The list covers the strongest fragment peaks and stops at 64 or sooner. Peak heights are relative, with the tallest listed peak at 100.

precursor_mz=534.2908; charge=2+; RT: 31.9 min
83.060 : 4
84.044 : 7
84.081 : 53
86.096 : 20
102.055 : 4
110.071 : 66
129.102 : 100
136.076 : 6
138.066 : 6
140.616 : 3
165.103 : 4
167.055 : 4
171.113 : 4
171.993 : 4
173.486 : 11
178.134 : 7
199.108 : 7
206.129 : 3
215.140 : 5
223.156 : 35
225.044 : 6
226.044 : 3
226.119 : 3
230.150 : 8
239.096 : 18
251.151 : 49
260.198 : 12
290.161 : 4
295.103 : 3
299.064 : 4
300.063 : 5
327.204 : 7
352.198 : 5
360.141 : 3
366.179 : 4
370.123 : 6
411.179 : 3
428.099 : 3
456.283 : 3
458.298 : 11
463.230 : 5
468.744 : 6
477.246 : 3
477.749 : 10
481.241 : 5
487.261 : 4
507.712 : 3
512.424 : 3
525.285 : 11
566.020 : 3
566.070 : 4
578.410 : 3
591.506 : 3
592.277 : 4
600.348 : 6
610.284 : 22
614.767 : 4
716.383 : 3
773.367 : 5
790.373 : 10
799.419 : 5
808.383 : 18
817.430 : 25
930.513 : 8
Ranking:
1. HLTEEPTKL: 0.99
Modifications: none
Chemical formula: C47H78N12O16
Precursor mass error: +1.1 ppm
Matched intensity: 61%
Bonds covered: 7 of 8
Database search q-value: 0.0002
Observed mass: 1066.567 Da
Peak assignments:
m/z 84.044: imm. E-H2O
m/z 84.081: imm. K-NH3
m/z 86.096: imm. L/I
m/z 102.055: imm. E
m/z 110.071: imm. H
m/z 171.113: int(PT-CO)
m/z 199.108: int(PT)
m/z 215.140: int(LT)
m/z 223.156: a2
m/z 230.150: int(TK)
m/z 251.151: b2
m/z 260.198: y2
m/z 327.204: int(PTK)
m/z 352.198: b3
m/z 360.141: int(TEE)
m/z 458.298: y4
m/z 463.230: b4-H2O
m/z 468.744: b8(2+)
m/z 481.241: b4
m/z 525.285: p-H2O(2+)
m/z 592.277: b5-H2O
m/z 610.284: b5
m/z 716.383: y6
m/z 790.373: b7-H2O
m/z 799.419: y7-H2O
m/z 808.383: b7
m/z 817.430: y7
m/z 930.513: y8

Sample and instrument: Source organism: Homo sapiens. No protease digestion was performed before the peptides were measured. MS instrument: Orbitrap Fusion | fragmentation: HCD.